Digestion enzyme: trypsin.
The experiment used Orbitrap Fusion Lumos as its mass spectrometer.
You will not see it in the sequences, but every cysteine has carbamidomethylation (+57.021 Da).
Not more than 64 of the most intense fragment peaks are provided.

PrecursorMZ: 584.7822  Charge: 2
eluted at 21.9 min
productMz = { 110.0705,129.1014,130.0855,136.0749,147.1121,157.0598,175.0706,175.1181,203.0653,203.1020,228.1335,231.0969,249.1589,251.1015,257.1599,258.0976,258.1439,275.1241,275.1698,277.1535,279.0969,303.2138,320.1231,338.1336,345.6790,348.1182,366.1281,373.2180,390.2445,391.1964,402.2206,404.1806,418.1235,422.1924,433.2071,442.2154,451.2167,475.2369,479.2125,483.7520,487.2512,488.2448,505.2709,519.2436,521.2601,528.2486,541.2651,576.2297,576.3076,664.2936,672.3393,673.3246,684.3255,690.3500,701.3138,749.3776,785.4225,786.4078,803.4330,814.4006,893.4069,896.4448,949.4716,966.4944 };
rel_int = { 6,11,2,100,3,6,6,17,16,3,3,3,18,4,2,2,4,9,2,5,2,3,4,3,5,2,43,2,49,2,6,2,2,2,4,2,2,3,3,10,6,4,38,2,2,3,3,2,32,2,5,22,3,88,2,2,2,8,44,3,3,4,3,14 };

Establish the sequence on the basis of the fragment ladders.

With m/z 584.7822 and charge 2+, the precursor has a neutral mass of 1167.550 Da.

y ions in order from the C-terminus, measured from water plus a proton (19.018):
y1 175.1181: +156.1003 = R
y2 303.2138: +128.0957 = K
y3 390.2445: +87.0307 = S
y4 505.2709: +115.0264 = D
y5 576.3076: +71.0367 = A
y6 690.3500: +114.0424 = N
y7 803.4330: +113.0830 = L/I
y8 966.4944: +163.0614 = Y
Beyond the last y ion, up to the whole peptide (MH+): 202.06 = perhaps A + M, or D + S (order unknown)

We read the b series from the N-terminus, starting from a proton (1.007):
b2 203.0653: +202.0580 = perhaps A + M, or D + S (order unknown)
b3 366.1281: +163.0628 = Y
b4 479.2125: +113.0844 = L/I
b6 664.2936: +185.0811 = perhaps A + N, or G + Q (order unknown)

That gives [202.0580]YLNADSKR; these steps do not settle the rest. Read L as L or I.

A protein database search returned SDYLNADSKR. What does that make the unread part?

SD accounts for the 202.0580 gap (calc. 202.059).
Peptide mass: 1167.552 Da (calculated).

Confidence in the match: 99%
Peak annotations: y(1) 175.1181 | y(2) 303.2138 | y(3) 390.2445 | y(4) 505.2709 | y(5) 576.3076 | y(6) 690.3500 | y(6)²⁺ 345.6790 | y(7) 803.4330 | y(7)²⁺ 402.2206 | y(8) 966.4944 | y(8)²⁺ 483.7520 | y(9)²⁺ 541.2651 | b(2) 203.0653 | b(3) 366.1281 | b(4) 479.2125 | b(6) 664.2936 | y(3)-NH3 373.2180 | y(4)-NH3 488.2448 | y(6)-H2O 672.3393 | y(6)-NH3 673.3246 | y(7)-H2O 785.4225 | y(7)-NH3 786.4078 | y(8)-NH3 949.4716 | y(8)-NH3²⁺ 475.2369 | b(3)-H2O 348.1182 | b(5)-NH3 576.2297 | a(2) 175.0706 | a(3) 338.1336 | a(4) 451.2167 | int LN 228.1335 | int YL-CO 249.1589 | int DY-CO 251.1015 | int YL 277.1535 | int DY 279.0969 | int YLN 391.1964 | immonium Y 136.0749